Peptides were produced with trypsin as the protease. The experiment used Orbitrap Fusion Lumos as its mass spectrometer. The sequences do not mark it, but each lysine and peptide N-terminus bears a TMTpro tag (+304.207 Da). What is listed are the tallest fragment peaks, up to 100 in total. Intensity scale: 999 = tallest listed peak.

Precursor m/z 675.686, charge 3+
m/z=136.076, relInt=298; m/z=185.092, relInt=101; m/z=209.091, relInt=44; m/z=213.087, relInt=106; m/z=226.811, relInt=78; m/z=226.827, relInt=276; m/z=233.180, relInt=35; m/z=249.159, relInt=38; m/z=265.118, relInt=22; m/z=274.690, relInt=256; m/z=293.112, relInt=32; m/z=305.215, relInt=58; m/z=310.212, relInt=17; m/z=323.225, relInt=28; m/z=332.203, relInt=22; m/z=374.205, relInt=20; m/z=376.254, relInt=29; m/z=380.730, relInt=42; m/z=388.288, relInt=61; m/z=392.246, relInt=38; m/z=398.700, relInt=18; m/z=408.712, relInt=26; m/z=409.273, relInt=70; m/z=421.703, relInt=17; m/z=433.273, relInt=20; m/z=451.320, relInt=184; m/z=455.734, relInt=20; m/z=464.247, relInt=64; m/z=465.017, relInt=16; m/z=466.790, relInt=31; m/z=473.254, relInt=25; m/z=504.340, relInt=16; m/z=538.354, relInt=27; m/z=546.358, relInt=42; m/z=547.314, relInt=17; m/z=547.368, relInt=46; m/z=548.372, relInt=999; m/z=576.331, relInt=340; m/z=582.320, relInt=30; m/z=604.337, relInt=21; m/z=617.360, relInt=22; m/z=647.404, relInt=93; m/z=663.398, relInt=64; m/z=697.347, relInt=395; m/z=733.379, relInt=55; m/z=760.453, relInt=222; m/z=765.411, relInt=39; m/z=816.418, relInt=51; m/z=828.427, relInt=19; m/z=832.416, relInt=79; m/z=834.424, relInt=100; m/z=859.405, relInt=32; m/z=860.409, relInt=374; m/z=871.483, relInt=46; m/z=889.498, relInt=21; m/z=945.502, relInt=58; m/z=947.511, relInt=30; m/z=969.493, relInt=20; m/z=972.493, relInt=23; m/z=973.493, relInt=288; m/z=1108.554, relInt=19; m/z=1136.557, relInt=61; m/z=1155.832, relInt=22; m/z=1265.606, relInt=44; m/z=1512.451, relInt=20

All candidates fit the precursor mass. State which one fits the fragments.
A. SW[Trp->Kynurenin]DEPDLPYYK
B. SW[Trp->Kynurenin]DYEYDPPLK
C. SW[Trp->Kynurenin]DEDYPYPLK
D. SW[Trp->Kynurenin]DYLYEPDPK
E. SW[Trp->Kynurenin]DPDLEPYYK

Answer: D

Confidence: 0.90
Peak assignments: 548.372: y2 | 697.347: b3 | 860.409: b4 | 136.076: Imm-Y | 973.493: b5 | 274.690: y2 2+ | 760.453: y4 | 451.320: y1 | 213.087: int(PD) | 185.092: int(PD-CO) | 832.416: a4 | 663.398: y3 | 1136.557: b6 | 305.215: whole tag | 945.502: a5 | 871.483: y5-H2O | 1265.606: b7 | 380.730: y4 2+ | 392.246: b1 | 293.112: int(YE) | 582.320: b2 | 332.203: y3 2+ | 265.118: int(YE-CO) | 889.498: y5